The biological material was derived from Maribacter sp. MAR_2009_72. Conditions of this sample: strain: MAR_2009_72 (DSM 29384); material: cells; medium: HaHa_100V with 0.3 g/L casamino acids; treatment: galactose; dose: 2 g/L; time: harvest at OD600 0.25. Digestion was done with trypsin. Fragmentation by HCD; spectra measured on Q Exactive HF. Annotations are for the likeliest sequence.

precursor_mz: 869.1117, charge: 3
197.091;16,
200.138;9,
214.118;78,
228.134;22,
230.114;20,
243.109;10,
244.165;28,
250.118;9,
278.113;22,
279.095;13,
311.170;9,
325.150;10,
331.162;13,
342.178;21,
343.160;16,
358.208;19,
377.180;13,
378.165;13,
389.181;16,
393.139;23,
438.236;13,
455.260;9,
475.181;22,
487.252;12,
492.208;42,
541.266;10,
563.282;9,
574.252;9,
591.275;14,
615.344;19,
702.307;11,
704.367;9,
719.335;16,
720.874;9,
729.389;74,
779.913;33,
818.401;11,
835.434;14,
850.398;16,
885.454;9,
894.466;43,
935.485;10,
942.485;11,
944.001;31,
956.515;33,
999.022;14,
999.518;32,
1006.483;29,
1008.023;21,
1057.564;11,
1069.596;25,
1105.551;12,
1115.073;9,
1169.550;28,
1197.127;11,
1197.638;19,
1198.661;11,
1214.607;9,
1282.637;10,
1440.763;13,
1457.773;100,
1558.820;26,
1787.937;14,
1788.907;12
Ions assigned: 244.17 = y2, 358.21 = y3, 487.25 = y4, 615.34 = y5, 956.52 = y8, 1069.60 = y9, 1457.77 = y12, 729.39 = y12++, 1558.82 = y13, 779.91 = y13++, 1787.94 = y15, 894.47 = y15++, 944.00 = y16++, 1008.02 = y17++, 1057.56 = y18++, 1115.07 = y19++, 214.12 = b2, 377.18 = b3, 492.21 = b4, 591.28 = b5, 719.34 = b6, 818.40 = b7, 720.87 = y12-NH3++, 835.43 = y14-NH3++, 885.45 = y15-H2O++, 935.49 = y16-NH3++, 999.02 = y17-H2O++, 999.52 = y17-NH3++, 197.09 = b2-NH3, 475.18 = b4-NH3, 574.25 = b5-NH3, 702.31 = b6-NH3, 563.28 = a5, 200.14 = VQ-CO internal, 228.13 = VQ internal, 230.11 = TQ internal, 250.12 = NY-CO internal, 278.11 = NY internal, 279.10 = YD internal, 331.16 = TQT internal, 342.18 = INN internal, 343.16 = DVQ internal, 378.17 = YDV internal, 389.18 = PYQ internal, 393.14 = NYD internal, 455.26 = INNI internal
Candidate: VNYDVQVTQTPYQINNIKENPK
ID confidence: confident
Other contenders: none close
Molecular formula: C115H181N31O38
Bonds covered: 14 of 21
Residues whose order the peaks leave open: V1-N2, T8-Q9, P11-Q13, N15-I17, P21-K22